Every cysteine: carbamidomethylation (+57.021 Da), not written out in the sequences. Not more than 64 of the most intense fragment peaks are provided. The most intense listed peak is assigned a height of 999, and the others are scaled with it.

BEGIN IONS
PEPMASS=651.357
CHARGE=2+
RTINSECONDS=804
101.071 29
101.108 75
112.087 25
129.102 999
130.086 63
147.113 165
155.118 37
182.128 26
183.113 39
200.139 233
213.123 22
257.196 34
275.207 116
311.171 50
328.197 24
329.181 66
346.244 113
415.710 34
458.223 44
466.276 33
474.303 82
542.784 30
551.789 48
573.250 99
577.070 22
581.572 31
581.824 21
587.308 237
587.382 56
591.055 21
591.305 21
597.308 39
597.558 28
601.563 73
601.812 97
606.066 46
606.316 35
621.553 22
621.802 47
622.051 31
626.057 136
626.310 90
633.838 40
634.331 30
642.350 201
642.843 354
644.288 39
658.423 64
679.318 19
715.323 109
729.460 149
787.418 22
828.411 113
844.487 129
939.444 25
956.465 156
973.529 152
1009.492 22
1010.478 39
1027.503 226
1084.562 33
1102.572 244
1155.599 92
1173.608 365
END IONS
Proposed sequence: KAEEDAALQAKK 99%
Molecular formula: C55H96N16O20
Theoretical neutral mass: 1300.6987 Da
Protein match: Treacle protein (TCOF1, Q13428)
Position in protein: 64-75
Neutral mass: 1300.699 Da
Fragment matches: 129.10 is y1-H2O, 1173.61 is y11, 642.84 is prec-NH3++, 1102.57 is y10, 587.31 is y11++, 200.14 is b2, 1027.50 is b10, 642.35 is prec-H2O++, 147.11 is y1, 956.47 is b9, 973.53 is y9, 729.46 is y7, 844.49 is y8, 275.21 is y2, 346.24 is y3, 828.41 is b8, 715.32 is b7, 573.25 is b5, 1155.60 is b11, 474.30 is y4, 101.11 is a1, 329.18 is b3, 658.42 is y6, 130.09 is y1-NH3, 587.38 is y5, 311.17 is b3-H2O, 551.79 is y10++, 458.22 is b4, 644.29 is b6, 183.11 is b2-NH3, 1010.48 is b10-NH3, 257.20 is y2-H2O, 1084.56 is y10-H2O, 542.78 is y10-H2O++, 101.07 is immonium Q, 182.13 is b2-H2O, 939.44 is b9-NH3, 328.20 is internal QAK, 1009.49 is b10-H2O

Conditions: Origin (species): Homo sapiens. Sample details: strain: HEK293T; material: cells. Digestion enzyme: trypsin. Peptide fragmentation: HCD.